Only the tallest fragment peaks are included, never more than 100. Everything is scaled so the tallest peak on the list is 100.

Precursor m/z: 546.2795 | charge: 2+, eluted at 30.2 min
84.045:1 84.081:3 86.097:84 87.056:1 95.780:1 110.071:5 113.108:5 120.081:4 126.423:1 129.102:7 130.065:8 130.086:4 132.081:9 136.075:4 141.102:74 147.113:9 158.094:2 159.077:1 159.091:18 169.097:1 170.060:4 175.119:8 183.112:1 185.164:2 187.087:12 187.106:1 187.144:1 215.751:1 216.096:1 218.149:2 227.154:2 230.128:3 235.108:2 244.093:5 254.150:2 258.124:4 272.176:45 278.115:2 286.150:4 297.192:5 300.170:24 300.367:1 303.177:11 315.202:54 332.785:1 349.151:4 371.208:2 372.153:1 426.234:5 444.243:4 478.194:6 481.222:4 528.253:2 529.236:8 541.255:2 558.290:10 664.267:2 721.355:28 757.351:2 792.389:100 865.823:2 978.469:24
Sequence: IWAYNEPAK (near certain)
Modified residues: none
Calculated monoisotopic mass: 1090.5447 Da
Precursor error: -0.3 ppm
Bond coverage: 8 of 8
From protein: DUF427 domain-containing protein (SMACR_06858, A0A8S8ZPK4)
Residues: 98-106
Peak labels: 792.39 = y7; 86.10 = immonium L/I; 141.10 = internal PA-CO; 315.20 = y3; 272.18 = a2; 721.36 = y6; 300.17 = b2; 978.47 = y8; 159.09 = immonium W; 558.29 = y5; 147.11 = y1; 129.10 = y1-H2O; 478.19 = internal AYNE; 426.23 = y4-H2O; 297.19 = y3-H2O; 244.09 = internal NE; 136.08 = immonium Y; 444.24 = y4; 349.15 = internal AYN; 258.12 = internal WA; 130.09 = y1-NH3; 481.22 = y8-NH3^2; 230.13 = internal WA-CO; 84.08 = immonium K-NH3; 218.15 = y2; 371.21 = b3; 278.12 = internal YN; 235.11 = internal AY; 87.06 = immonium N; 169.10 = internal PA; 84.05 = immonium E-H2O; 216.10 = internal NE-CO

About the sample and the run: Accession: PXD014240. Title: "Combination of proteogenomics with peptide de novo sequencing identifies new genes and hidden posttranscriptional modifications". The sample was prepared from Sordaria macrospora. Experimental condition: strain: R19027 (wild type); genotype: wild type; genome: PRJNA391581; material: mycelium; time: 7 days; medium: BMM liquid medium; method: trypsin digestion, pH 8. Digestion was done with trypsin.